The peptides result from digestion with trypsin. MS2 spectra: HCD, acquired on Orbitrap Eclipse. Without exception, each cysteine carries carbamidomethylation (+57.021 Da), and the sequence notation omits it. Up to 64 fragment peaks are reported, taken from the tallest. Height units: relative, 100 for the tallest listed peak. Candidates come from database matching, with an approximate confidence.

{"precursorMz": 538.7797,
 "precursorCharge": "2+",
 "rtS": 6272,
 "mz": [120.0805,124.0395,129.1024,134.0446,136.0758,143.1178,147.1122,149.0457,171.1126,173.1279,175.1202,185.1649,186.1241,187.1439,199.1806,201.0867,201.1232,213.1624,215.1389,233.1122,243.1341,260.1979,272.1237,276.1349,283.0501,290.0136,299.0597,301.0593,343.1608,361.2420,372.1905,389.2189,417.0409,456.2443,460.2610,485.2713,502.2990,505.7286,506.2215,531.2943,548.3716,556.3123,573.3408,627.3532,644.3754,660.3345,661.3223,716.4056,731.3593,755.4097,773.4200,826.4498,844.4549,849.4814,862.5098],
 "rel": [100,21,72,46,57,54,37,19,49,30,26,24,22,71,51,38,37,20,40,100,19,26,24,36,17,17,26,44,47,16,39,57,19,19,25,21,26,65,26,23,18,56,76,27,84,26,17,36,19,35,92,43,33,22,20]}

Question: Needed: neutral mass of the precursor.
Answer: 1075.545 Da, from (m/z − 1.00728) × 2.

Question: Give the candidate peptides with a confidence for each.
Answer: QFLLAAEAVD
Estimated confidence: 99%
Also possible: -

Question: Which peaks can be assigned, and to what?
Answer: 120.0805: immonium F, 134.0446: y1, 143.1178: int(AV-CO), 171.1126: int(AV), 201.0867: int(AE), 233.1122: y2, 272.1237: int(AAE), 276.1349: b2, 343.1608: int(AAEA), 372.1905: b3-NH3, 389.2189: b3, 485.2713: b4-NH3, 502.2990: b4, 556.3123: b5-NH3, 573.3408: b5, 627.3532: b6-NH3, 644.3754: b6, 755.4097: b7-H2O, 773.4200: b7, 826.4498: b8-H2O, 844.4549: b8